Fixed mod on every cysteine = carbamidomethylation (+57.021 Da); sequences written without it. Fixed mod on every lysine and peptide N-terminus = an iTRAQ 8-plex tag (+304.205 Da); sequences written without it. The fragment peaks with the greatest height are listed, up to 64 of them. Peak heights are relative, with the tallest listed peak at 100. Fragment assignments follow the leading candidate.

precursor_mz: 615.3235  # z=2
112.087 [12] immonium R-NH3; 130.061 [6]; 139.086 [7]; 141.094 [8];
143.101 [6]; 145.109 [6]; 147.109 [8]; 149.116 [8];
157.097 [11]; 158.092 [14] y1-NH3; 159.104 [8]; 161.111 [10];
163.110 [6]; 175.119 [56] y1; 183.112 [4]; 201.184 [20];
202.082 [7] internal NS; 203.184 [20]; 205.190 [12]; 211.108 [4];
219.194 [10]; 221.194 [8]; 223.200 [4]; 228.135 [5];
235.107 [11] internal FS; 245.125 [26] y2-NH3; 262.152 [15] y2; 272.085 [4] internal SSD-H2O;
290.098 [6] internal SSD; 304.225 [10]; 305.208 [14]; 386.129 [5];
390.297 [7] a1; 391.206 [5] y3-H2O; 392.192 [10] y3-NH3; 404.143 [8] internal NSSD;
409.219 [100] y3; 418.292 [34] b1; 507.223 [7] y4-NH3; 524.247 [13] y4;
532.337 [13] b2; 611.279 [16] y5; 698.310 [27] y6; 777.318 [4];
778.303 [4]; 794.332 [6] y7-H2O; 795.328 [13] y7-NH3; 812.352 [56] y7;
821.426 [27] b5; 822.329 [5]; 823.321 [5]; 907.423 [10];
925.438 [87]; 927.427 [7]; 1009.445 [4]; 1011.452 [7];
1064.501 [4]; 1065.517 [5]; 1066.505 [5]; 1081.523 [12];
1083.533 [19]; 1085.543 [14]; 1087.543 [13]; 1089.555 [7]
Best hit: INSSDFSR
Estimated probability: 99%
Precursor mass error: -2.5 ppm
Bond coverage: 7 of 7
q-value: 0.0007
Protein match: Large ribosomal subunit protein uL23c (rpl23, A0T0I0)
Location: 2-9
Observed mass: 1228.632 Da

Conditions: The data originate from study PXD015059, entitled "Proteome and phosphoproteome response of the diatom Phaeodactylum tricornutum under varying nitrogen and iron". Taxonomy: Phaeodactylum tricornutum. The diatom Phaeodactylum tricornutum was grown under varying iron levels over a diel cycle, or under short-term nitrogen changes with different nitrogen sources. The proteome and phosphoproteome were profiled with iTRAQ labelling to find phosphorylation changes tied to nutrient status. Sample conditions: material: cells. Proteolytic enzyme: trypsin. Acquisition was done on LTQ Orbitrap Velos.